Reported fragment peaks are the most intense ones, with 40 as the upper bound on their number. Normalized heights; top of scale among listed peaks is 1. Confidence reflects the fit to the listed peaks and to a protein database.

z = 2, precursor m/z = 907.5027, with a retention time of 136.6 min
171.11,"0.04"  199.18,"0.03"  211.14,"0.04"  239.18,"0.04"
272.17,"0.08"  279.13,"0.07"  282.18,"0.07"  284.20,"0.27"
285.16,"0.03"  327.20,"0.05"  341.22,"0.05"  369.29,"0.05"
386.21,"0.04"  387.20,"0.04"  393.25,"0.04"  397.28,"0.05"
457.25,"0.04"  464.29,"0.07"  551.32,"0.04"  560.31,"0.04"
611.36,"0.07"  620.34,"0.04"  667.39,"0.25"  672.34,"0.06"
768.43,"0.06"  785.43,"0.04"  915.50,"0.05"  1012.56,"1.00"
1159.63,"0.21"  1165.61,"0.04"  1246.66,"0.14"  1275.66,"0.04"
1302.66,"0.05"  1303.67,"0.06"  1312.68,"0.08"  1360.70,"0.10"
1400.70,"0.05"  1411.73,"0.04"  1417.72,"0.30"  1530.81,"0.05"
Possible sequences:
#1 LGIIGNSFPFTPIANPR 0.99
Molecular formula: C85H132N22O22
Intensity explained: 79%
Taxon: Aquifex aeolicus
Neutral mass: 1812.991 Da
Ion assignments: 272.17 (y2), 457.25 (y4), 667.39 (y6), 768.43 (y7), 915.50 (y8), 1012.56 (y9), 1159.63 (y10), 1246.66 (y11), 1360.70 (y12), 1417.72 (y13), 1530.81 (y14), 171.11 (b2), 284.20 (b3), 397.28 (b4), 672.34 (y12-NH3++), 1400.70 (y13-NH3), 551.32 (b6-NH3), 785.43 (b8-NH3), 369.29 (a4), 211.14 (internal PI), 282.18 (internal PIA), 285.16 (internal IGN), 341.22 (internal GIIG)

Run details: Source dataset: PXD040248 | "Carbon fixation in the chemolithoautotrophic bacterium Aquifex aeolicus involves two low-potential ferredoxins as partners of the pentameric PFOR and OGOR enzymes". The sample analysed here came from Aquifex aeolicus. Experimental condition: strain: VF5; material: cells; medium: SME mineral medium with thiosulfate under H2/CO2; time: late exponential phase; extract: total protein extract (5% SDS), S-Trap digestion. Digested with trypsin. Setup: Q Exactive, HCD.